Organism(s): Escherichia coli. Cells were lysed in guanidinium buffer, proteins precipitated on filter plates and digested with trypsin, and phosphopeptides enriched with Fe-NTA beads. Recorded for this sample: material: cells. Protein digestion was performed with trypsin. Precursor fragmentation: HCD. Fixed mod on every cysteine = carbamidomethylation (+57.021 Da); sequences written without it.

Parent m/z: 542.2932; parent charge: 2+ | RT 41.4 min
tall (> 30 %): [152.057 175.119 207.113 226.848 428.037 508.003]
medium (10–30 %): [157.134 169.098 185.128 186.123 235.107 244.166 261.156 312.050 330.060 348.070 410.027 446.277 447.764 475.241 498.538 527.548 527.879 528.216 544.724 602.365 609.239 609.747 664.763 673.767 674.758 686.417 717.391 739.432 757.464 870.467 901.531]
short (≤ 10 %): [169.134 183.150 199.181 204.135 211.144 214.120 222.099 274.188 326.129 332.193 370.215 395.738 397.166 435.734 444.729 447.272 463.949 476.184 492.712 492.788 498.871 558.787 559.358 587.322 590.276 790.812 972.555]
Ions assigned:
175.119,y1
186.123,a2
870.467,y7
739.432,y6
602.365,y5
214.120,b2
370.215,y6++
435.734,y7++
Suggested sequence: NVMHINVTR (prob. 0.75); alternatively MGHAGAIIAGGK via the M+1 peak (prob. 0.10); alternatively something unlisted (prob. 0.15)
Different peptides fit this precursor.